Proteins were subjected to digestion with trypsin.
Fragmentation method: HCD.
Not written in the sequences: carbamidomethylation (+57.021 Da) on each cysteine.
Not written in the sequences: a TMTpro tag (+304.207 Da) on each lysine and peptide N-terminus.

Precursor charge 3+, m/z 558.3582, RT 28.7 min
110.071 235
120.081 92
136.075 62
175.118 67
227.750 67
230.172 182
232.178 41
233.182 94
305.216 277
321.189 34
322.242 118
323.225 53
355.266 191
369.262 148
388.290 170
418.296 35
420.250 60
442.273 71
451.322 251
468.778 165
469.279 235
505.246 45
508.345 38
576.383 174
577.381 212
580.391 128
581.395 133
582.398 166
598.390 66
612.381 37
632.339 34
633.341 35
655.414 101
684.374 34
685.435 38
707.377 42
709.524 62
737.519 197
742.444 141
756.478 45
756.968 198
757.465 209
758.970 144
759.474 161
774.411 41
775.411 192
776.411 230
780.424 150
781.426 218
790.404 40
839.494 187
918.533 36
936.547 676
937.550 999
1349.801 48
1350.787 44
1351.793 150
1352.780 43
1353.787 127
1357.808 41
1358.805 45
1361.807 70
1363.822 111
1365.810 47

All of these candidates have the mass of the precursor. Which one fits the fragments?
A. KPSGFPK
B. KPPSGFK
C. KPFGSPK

KPPSGFK, option B.

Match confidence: 0.99
Explained peaks: 120.081 (immonium F) | 305.216 (cleaved tag) | 369.262 (b1^2) | 420.250 (y5^2) | 451.322 (y1) | 468.778 (y6^2) | 598.390 (y2) | 655.414 (y3) | 709.524 (a1) | 737.519 (b1) | 742.444 (y4) | 839.494 (y5) | 918.533 (y6-H2O) | 936.547 (y6)